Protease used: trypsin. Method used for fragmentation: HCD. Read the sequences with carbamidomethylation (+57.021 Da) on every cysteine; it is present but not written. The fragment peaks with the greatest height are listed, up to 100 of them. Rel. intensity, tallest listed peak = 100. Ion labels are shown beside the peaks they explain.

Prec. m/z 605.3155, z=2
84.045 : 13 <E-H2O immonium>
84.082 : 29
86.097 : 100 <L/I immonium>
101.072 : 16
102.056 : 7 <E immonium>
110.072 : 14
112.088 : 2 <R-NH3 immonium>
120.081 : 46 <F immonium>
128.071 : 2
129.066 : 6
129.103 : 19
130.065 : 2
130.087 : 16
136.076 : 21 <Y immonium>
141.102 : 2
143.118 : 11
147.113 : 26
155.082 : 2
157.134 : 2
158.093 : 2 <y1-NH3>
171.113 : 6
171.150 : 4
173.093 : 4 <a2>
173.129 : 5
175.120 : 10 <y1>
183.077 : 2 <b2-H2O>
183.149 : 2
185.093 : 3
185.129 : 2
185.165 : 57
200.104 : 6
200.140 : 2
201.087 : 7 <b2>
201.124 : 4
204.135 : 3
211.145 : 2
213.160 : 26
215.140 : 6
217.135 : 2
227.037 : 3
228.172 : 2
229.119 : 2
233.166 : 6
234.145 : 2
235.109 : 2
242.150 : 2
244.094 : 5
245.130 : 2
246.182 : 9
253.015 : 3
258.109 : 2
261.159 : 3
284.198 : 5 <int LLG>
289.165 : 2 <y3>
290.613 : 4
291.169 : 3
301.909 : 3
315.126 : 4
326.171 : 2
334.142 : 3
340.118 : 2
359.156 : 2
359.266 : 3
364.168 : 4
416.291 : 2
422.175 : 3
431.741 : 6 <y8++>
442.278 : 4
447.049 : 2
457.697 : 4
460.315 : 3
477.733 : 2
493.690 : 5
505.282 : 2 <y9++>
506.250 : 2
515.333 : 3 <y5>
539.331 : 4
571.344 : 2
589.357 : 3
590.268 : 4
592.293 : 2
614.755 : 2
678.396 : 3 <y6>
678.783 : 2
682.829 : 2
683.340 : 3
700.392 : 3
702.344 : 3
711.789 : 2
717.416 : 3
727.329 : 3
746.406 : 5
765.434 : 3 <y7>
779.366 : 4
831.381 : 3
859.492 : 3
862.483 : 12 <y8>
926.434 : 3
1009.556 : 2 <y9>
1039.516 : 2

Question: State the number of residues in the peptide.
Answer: Residues: 11.

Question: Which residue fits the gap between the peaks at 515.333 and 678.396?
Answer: The gap comes to 163.063. The residue that fits is tyrosine (Y), residue mass 163.063.

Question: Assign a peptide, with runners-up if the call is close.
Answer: AEFPSYLLGGR
Match confidence: 99%
Close rivals: none

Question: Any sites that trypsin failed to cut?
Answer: No.

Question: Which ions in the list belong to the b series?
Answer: b2.

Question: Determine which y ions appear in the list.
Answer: y1, y3, y5, y6, y7, y8 and y9.

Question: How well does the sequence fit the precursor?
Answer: The computed m/z is 605.3168; the error is therefore -2.1 ppm.